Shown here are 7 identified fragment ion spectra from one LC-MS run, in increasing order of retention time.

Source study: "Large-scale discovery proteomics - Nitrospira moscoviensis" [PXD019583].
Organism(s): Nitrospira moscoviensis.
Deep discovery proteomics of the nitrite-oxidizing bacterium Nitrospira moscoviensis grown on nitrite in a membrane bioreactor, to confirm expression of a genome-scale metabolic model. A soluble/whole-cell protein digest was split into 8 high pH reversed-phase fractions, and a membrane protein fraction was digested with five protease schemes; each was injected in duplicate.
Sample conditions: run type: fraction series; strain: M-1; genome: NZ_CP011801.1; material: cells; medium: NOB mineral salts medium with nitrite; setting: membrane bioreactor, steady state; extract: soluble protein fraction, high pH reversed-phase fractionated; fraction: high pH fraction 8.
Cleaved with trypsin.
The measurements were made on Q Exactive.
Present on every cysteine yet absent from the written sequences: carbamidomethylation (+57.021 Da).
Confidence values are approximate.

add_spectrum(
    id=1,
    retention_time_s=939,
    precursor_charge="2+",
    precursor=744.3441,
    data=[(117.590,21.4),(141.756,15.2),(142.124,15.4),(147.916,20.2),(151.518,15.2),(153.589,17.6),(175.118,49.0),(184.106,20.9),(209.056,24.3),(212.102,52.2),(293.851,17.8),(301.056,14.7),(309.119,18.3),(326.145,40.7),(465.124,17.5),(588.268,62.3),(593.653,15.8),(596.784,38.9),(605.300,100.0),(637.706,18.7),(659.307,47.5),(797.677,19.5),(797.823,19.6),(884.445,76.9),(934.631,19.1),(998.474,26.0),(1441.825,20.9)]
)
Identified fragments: y1 +R = 175.118; y5 = 588.268; y6 +A = 659.307; y8 +PK = 884.445; y11++ +PNN = 605.300; y11-NH3++ = 596.784; internal PN-CO = 184.106; internal PN = 212.102; internal PNN = 326.145
Plausible peptides:
1. YDPNNPKAPNSDR: 90%
Mods: none | Monoisotopic mass: 1486.6801 Da | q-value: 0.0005

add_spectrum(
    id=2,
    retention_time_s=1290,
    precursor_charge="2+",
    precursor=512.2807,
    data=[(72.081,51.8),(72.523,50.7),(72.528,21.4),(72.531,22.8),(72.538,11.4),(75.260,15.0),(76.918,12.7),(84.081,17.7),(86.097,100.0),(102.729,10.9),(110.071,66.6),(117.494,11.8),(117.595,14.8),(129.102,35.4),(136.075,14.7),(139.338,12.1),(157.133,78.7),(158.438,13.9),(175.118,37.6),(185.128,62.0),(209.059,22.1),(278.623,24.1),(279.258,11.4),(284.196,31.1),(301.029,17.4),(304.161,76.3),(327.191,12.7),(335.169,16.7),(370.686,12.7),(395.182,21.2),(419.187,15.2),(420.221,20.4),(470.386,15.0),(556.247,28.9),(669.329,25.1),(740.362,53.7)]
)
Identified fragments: y1 +R = 175.118; y2 +E = 304.161; y3 +D = 419.187; y4 +H = 556.247; y4++ = 278.623; y5 +L = 669.329; y5++ = 335.169; y6 +A = 740.362; y6++ = 370.686; y7++ +V = 420.221; b2 +AL = 185.128; b3 +V = 284.196; a2 = 157.133; imm V = 72.081; imm L/I = 86.097; imm H = 110.071
Plausible peptides:
1. ALVALHDER: 99%
Mods: none | Monoisotopic mass: 1022.5509 Da | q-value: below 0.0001

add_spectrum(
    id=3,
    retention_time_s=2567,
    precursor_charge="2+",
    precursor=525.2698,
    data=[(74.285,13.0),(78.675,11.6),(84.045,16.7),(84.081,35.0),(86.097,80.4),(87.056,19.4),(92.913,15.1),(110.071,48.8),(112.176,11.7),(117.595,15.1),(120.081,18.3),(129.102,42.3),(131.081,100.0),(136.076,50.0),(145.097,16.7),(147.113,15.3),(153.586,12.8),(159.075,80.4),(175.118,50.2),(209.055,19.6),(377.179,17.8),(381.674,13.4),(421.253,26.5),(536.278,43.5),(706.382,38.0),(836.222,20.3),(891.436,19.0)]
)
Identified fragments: y1 +R = 175.118; y3 +VF = 421.253; y4 +D = 536.278; y6 +GI = 706.382; b2 +SA = 159.075; a2 = 131.081; imm L/I = 86.097; imm N = 87.056; imm F = 120.081
Plausible peptides:
1. SAANGIDVFR: 99%
Mods: none | Monoisotopic mass: 1048.5302 Da | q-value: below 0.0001

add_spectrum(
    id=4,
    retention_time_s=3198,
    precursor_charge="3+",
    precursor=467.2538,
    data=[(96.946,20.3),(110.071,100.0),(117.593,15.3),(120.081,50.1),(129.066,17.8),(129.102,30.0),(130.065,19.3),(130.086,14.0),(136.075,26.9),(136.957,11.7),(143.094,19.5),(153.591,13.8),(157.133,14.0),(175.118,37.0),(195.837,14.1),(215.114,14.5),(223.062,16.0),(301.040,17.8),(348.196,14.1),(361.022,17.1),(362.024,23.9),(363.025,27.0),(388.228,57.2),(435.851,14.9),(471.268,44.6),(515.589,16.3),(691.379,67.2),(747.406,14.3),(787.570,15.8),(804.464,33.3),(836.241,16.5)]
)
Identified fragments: y1 +R = 175.118; y4 +GVG = 388.228; y7 +GFV = 691.379; y8 +I = 804.464; y9++ +H = 471.268; y2-NH3 = 215.114; imm H = 110.071; imm F = 120.081
Plausible peptides:
1. M(+15.99)TPLHIGFVGVGR: 90%
Mods: oxidation on M1 | Monoisotopic mass: 1398.7442 Da | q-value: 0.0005

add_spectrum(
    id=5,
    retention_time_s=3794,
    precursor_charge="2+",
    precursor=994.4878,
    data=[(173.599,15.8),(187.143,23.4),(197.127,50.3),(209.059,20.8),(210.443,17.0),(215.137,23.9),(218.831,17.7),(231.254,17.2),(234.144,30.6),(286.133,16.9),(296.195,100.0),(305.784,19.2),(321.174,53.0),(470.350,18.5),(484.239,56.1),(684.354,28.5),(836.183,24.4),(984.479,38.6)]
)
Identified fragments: y2 +SK = 234.144; y3 +S = 321.174; y4 +Y = 484.239; y6 +SI = 684.354; y8 +HY = 984.479; b2 +LT = 215.137; b2-H2O = 197.127; b3-H2O = 296.195; a2 = 187.143
Plausible peptides:
1. LTVVDNQFSHYSIYSSK: 90%
Mods: none | Monoisotopic mass: 1986.9687 Da | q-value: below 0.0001

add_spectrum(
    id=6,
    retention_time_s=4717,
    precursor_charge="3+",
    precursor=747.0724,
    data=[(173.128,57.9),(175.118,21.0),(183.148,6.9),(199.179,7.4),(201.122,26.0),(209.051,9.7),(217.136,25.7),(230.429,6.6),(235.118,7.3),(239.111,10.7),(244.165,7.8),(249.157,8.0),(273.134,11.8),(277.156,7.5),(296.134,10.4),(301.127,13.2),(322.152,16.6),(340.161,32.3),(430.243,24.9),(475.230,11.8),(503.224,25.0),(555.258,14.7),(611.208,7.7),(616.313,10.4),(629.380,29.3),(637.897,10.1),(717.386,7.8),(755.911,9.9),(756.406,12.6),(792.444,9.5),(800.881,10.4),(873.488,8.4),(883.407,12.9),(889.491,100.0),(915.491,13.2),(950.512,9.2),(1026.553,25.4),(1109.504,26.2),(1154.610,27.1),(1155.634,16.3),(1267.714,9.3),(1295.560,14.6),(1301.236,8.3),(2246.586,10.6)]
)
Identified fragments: y1 +R = 175.118; y5 = 629.380; y6 +Y = 792.444; y7 +P = 889.491; y8 +H = 1026.553; y10 +GA = 1154.610; y11 +L = 1267.714; y14++ +GSV = 755.911; y17++ +YIL = 950.512; b3 +TTH = 340.161; b4 +Y = 503.224; b5 +I = 616.313; b3-H2O = 322.152; a4 = 475.230; internal HP = 235.118; internal YI-CO = 249.157; internal HY-CO = 273.134; internal YI = 277.156; internal HY = 301.127; y14++ iso1 = 756.406
Plausible peptides:
1. TTHYILGSVLGAHPYPMLIR: 99%
Mods: none | Monoisotopic mass: 2238.1983 Da | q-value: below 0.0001

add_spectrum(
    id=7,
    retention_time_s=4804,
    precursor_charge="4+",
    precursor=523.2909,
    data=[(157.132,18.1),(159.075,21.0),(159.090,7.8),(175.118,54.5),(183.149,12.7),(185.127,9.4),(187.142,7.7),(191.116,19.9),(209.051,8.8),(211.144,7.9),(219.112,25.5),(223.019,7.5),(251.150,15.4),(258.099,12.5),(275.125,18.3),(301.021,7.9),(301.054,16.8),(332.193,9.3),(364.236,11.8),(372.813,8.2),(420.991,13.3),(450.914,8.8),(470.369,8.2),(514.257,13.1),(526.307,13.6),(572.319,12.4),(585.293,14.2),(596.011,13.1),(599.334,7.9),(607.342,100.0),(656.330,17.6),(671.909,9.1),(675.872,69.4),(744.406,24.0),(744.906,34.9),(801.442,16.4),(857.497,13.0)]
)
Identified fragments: y1 +R = 175.118; y9++ = 607.342; y10++ +H = 675.872; y10+++ = 450.914; y11++ +H = 744.406; b2 +SA = 159.075; internal AL-CO = 157.132; internal PL-CO = 183.149; internal AL = 185.127; internal AF-CO = 191.116; internal PL = 211.144; internal AF = 219.112; internal LH = 251.150; internal HH = 275.125; internal FAL = 332.193; imm W = 159.090; y11++ iso1 = 744.906
Plausible peptides:
1. SAFALLHHPLLRPFWER: 90%
Mods: none | Monoisotopic mass: 2089.1374 Da | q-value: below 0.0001